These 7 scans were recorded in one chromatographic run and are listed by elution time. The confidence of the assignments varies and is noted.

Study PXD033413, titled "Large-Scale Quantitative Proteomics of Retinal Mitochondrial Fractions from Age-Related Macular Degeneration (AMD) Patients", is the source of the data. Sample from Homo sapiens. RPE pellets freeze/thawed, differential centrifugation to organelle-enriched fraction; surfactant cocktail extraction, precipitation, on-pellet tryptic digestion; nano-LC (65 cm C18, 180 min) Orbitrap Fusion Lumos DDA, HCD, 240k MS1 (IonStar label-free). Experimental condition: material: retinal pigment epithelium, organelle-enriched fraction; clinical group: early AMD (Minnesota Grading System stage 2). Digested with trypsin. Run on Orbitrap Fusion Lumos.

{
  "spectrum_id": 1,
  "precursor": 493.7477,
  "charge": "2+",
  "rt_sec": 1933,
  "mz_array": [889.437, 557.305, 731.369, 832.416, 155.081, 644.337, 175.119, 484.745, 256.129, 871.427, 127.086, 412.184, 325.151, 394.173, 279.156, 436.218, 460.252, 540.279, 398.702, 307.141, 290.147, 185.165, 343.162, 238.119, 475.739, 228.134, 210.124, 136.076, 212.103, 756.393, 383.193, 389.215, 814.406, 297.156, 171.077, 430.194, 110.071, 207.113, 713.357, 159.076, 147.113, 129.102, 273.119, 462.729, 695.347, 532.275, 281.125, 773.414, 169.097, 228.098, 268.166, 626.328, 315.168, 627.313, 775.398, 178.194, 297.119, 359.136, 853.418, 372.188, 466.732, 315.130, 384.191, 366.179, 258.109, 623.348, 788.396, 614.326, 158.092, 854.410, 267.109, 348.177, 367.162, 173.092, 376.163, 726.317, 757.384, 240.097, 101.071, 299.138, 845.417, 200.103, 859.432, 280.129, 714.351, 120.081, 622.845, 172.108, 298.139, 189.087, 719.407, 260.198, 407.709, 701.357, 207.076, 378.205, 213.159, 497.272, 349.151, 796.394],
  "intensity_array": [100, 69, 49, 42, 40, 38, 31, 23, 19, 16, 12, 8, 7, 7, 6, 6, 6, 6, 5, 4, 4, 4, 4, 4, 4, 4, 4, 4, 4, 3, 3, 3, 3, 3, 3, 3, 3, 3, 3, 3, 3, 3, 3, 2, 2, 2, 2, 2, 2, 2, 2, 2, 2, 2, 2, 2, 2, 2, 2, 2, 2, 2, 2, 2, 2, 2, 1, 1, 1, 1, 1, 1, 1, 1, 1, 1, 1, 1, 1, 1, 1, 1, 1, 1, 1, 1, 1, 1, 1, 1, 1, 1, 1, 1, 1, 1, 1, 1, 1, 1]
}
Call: PGTSSPAVDR (99%)
Modified residues: none
Chemical formula: C40H67N13O16
Matched intensity: 81%
Protein: Retinal-specific phospholipid-transporting ATPase ABCA4 (ABCA4, P78363)
Peptide ends: one end was not made by the enzyme
Order taken from the database: none
Fragment assignments: 175.119 (y1); 290.147 (y2); 389.215 (y3); 460.252 (y4); 557.305 (y5); 279.156 (y5^2+); 644.337 (y6); 731.369 (y7); 832.416 (y8); 889.437 (y9); 155.081 (b2); 256.129 (b3); 343.162 (b4); 430.194 (b5); 158.092 (y1-17); 273.119 (y2-17); 372.188 (y3-17); 540.279 (y5-17); 626.328 (y6-18); 627.313 (y6-17); 713.357 (y7-18); 814.406 (y8-18); 407.709 (y8-18^2+); 871.427 (y9-18); 436.218 (y9-18^2+); 238.119 (b3-18); 325.151 (b4-18); 412.184 (b5-18); 127.086 (a2); 228.134 (a3); 315.168 (a4); 484.745 (parent-18^2+); 159.076 (internal-GT); 169.097 (internal-PA); 171.077 (internal-TS-18); 189.087 (internal-TS); 268.166 (internal-PAV); 383.193 (internal-PAVD)

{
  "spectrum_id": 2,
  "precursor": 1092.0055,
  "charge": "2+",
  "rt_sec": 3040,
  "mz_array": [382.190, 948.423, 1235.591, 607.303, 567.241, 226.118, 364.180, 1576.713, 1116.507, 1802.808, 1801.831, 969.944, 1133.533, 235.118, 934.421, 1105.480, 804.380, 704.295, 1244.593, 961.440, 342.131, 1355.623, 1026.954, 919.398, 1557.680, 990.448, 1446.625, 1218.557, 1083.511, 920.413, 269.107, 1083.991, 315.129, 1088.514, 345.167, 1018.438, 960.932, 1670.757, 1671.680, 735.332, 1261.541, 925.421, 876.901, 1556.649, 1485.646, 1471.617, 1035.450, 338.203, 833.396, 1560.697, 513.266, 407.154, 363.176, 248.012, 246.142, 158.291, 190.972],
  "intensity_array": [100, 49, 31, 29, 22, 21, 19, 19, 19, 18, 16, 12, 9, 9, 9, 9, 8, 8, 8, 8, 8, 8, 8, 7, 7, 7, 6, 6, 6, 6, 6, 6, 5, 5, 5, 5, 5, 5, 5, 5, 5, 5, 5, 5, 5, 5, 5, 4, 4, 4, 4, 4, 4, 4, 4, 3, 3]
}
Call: LMHPQPEDPAKESYQDANL (99%)
Modified residues: none
Chemical formula: C94H143N25O33S
Matched intensity: 73%
Protein: S-arrestin (SAG, P10523)
Peptide ends: one end was not made by the enzyme
Order taken from the database: P4-Q5, P6-E7, P9-A10, E12-A17, N18-L19
Fragment assignments: 246.142 (y2); 1235.591 (y11); 1576.713 (y14); 1801.831 (y16); 969.944 (y17^2+); 1035.450 (y18^2+); 382.190 (b3); 607.303 (b5); 833.396 (b7); 948.423 (b8); 1116.507 (b10); 1244.593 (b11); 1218.557 (y11-17); 961.440 (y17-17^2+); 1026.954 (y18-17^2+); 364.180 (b3-18); 1355.623 (b12-18); 925.421 (b16-17^2+); 960.932 (b17-17^2+); 1088.514 (a10); 1083.511 (parent-17^2+); 226.118 (internal-PQ); 235.118 (internal-HP); 269.107 (internal-MH); 315.129 (internal-QDA); 342.131 (internal-PED); 363.176 (internal-HPQ); 407.154 (internal-YQD); 513.266 (internal-PAKES); 567.241 (internal-PQPED)

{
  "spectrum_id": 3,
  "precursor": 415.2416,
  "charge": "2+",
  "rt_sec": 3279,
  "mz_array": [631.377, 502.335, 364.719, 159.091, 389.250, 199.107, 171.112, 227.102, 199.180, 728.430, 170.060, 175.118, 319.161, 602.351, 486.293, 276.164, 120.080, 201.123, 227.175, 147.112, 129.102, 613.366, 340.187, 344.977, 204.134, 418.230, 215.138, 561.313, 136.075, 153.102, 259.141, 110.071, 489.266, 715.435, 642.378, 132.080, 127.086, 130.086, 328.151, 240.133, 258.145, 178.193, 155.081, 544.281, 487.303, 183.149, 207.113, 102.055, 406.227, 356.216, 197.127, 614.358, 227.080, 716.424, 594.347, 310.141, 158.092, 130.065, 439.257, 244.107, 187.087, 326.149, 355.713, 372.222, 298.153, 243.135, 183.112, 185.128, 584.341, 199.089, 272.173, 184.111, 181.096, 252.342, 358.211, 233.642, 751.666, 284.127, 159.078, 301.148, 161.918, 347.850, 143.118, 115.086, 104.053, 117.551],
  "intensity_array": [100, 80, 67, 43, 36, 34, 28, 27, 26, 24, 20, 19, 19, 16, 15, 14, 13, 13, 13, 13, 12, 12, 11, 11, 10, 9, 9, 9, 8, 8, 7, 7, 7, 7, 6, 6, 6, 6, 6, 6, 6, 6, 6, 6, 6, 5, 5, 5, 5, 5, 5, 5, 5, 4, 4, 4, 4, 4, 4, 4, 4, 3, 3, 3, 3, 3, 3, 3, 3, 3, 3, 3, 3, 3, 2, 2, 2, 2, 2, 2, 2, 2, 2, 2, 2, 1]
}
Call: TPELLTR (99%)
Modified residues: none
Chemical formula: C36H64N10O12
Matched intensity: 58%
Protein: Hexokinase-1 (HK1, P19367)
Peptide ends: one end was not made by the enzyme
Order taken from the database: none
Fragment assignments: 175.118 (y1); 276.164 (y2); 389.250 (y3); 502.335 (y4); 631.377 (y5); 728.430 (y6); 364.719 (y6^2+); 199.107 (b2); 328.151 (b3); 158.092 (y1-17); 259.141 (y2-17); 372.222 (y3-17); 613.366 (y5-18); 355.713 (y6-18^2+); 181.096 (b2-18); 310.141 (b3-18); 171.112 (a2); 197.127 (internal-LT-18); 199.180 (internal-LL-28); 215.138 (internal-LT); 227.102 (internal-PE); 227.175 (internal-LL); 243.135 (internal-EL); 340.187 (internal-PEL); 356.216 (internal-ELL); 102.055 (immonium E)

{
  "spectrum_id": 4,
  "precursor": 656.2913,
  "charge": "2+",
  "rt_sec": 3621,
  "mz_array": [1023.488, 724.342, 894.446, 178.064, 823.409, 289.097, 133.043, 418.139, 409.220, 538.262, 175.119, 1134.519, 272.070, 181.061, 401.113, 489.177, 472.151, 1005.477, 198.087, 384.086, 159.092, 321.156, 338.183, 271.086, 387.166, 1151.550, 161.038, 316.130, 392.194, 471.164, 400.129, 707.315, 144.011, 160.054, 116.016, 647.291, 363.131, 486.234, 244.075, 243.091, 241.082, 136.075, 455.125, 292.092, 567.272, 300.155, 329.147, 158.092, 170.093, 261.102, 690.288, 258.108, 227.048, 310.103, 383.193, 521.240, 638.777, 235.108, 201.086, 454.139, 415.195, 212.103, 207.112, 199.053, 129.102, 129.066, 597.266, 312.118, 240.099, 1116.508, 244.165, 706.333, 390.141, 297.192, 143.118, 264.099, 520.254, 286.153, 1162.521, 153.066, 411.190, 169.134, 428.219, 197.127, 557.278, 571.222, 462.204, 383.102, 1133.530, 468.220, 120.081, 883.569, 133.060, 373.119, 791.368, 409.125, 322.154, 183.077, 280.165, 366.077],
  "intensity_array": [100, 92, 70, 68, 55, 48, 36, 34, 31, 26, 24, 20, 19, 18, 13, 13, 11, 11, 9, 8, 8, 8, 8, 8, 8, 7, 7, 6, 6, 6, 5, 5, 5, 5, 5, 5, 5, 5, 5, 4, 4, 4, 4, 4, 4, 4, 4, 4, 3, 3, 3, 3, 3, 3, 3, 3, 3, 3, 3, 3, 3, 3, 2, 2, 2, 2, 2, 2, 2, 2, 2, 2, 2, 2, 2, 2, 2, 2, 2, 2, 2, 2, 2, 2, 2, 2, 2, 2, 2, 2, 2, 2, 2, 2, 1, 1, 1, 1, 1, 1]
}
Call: C[Carbamidomethyl]QEAVWEAYR (99%)
Modified residues: carbamidomethylation on C1
Chemical formula: C57H82N16O18S
Matched intensity: 76%
Protein: Interphotoreceptor matrix proteoglycan 1 (IMPG1, Q17R60)
Peptide ends: one end was not made by the enzyme
Order taken from the database: none
Fragment assignments: 175.119 (y1); 338.183 (y2); 409.220 (y3); 538.262 (y4); 724.342 (y5); 823.409 (y6); 894.446 (y7); 1023.488 (y8); 1151.550 (y9); 289.097 (b2); 418.139 (b3); 489.177 (b4); 158.092 (y1-17); 321.156 (y2-17); 392.194 (y3-17); 520.254 (y4-18); 521.240 (y4-17); 706.333 (y5-18); 707.315 (y5-17); 1005.477 (y8-18); 1133.530 (y9-18); 1134.519 (y9-17); 567.272 (y9-18^2+); 271.086 (b2-18); 272.070 (b2-17); 400.129 (b3-18); 401.113 (b3-17); 471.164 (b4-18); 472.151 (b4-17); 571.222 (b5-17); 133.043 (a1); 261.102 (a2); 390.141 (a3); 647.291 (parent-18^2+); 183.077 (internal-EA-18); 201.086 (internal-EA); 207.112 (internal-AY-28); 235.108 (internal-AY); 240.099 (internal-QE-18); 258.108 (internal-QE); 286.153 (internal-VW); 300.155 (internal-EAV); 316.130 (internal-WE); 329.147 (internal-QEA); 387.166 (internal-WEA); 415.195 (internal-VWE); 486.234 (internal-EAVW); 136.075 (immonium Y); 159.092 (immonium W)

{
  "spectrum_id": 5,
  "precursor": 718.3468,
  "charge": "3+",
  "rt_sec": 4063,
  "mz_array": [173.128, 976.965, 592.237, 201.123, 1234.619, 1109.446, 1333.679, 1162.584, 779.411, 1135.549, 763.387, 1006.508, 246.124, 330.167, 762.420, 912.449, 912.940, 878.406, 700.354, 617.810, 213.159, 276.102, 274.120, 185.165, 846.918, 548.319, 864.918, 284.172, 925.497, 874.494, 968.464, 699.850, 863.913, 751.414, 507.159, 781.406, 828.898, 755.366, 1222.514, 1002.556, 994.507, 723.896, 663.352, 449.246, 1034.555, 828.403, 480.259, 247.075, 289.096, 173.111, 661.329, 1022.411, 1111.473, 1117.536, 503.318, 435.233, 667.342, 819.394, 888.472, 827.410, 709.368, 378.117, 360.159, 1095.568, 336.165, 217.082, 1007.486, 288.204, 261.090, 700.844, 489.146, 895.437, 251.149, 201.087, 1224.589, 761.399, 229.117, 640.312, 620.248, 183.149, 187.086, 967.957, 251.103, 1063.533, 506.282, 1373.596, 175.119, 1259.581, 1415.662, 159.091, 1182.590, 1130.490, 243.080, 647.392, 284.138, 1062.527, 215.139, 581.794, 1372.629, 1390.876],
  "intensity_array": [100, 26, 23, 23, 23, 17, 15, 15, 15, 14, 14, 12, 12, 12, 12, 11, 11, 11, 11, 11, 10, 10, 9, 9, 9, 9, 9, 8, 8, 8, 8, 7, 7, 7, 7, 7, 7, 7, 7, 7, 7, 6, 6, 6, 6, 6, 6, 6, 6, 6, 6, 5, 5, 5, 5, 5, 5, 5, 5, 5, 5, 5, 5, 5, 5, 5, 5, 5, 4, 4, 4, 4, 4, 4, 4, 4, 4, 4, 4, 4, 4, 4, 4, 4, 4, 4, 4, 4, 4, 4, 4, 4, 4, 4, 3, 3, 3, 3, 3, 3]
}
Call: SIEMMDIVVEKN[Deamidated]GENMGKK (95%)
Modified residues: deamidation on N12
Chemical formula: C89H153N23O32S3
Matched intensity: 48%
Protein: Potassium voltage-gated channel subfamily B member 1 (KCNB1, Q14721)
Order taken from the database: S1-I2, G13-K19
Fragment assignments: 763.387 (y7); 878.406 (y8); 1006.508 (y9); 1135.549 (y10); 1234.619 (y11); 617.810 (y11^2+); 1333.679 (y12); 667.342 (y12^2+); 723.896 (y13^2+); 781.406 (y14^2+); 846.918 (y15^2+); 912.449 (y16^2+); 976.965 (y17^2+); 201.123 (b2); 330.167 (b3); 592.237 (b5); 1117.536 (y10-18); 967.957 (y17-18^2+); 968.464 (y17-17^2+); 1372.629 (b12-18); 173.128 (a2); 185.165 (internal-IV-28); 213.159 (internal-IV); 229.117 (internal-DI); 243.080 (internal-EM-18); 247.075 (internal-MD); 261.090 (internal-EM); 360.159 (internal-MDI); 378.117 (internal-MMD); 507.159 (internal-EMMD)

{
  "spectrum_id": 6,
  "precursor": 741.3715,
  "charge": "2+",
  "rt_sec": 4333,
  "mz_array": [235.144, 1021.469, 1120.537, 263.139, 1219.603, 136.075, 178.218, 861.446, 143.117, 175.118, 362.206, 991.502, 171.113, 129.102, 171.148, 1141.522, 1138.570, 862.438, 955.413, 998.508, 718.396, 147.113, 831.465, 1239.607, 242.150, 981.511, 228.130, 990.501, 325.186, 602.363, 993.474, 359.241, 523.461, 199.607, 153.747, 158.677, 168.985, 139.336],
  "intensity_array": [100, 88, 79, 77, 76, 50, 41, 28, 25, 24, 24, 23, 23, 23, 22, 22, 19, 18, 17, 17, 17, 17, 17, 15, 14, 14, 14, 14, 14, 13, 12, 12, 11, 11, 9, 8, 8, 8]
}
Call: YVVVC[Carbamidomethyl]KPMS[Dehydrated]NFR (35%)
Fragment assignments: 175.118 (y1); 861.446 (y7); 1021.469 (y8); 1120.537 (y9); 1219.603 (y10); 263.139 (b2); 362.206 (b3); 235.144 (a2); 136.075 (immonium Y)

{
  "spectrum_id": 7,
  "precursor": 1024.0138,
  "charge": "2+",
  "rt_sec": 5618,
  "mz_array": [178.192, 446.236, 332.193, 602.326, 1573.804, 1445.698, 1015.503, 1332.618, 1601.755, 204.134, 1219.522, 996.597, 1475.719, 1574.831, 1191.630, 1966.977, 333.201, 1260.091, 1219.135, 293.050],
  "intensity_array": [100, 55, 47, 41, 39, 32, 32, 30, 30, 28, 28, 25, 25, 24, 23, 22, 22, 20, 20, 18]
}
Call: C[Carbamidomethyl]VGVRPGEC[Carbamidomethyl]FGLLGVNGAGK (90%)
Modified residues: carbamidomethylation on C1 and carbamidomethylation on C9
Chemical formula: C87H143N27O26S2
Matched intensity: 48%
Protein: Retinal-specific phospholipid-transporting ATPase ABCA4 (ABCA4, P78363)
Peptide ends: one end was not made by the enzyme
Order taken from the database: C1-R5, P6-G11, G14-V15, G17-A18, G19-K20
Fragment assignments: 204.134 (y2); 332.193 (y4); 446.236 (y5); 602.326 (y7); 1475.719 (y15); 1219.522 (b11); 1332.618 (b12); 1445.698 (b13); 1015.503 (parent-17^2+)